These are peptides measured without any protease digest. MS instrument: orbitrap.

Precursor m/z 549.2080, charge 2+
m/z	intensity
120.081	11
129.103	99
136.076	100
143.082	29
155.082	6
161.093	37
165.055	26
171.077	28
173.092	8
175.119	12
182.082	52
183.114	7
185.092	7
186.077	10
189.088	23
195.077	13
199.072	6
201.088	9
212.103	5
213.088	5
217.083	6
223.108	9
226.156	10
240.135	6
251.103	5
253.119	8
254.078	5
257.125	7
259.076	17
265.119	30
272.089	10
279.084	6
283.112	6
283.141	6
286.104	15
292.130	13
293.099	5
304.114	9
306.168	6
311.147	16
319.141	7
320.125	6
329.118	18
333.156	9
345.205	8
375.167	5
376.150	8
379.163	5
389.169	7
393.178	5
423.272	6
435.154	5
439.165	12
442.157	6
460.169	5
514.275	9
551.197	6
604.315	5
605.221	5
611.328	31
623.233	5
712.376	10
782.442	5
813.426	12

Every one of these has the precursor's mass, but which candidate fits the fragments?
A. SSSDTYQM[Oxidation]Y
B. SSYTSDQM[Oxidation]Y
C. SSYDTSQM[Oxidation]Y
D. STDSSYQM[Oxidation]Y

Select D (STDSSYQM[Oxidation]Y).

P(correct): 99%
Matched peaks: 182.082 [y1] | 329.118 [y2] | 189.088 [b2] | 304.114 [b3] | 265.119 [y2-CH4SO] | 393.178 [y3-CH4SO] | 439.165 [y3-H2O] | 171.077 [b2-H2O] | 286.104 [b3-H2O] | 460.169 [b5-H2O] | 623.233 [b6-H2O] | 161.093 [a2] | 379.163 [internal SYQ] | 136.076 [immonium Y]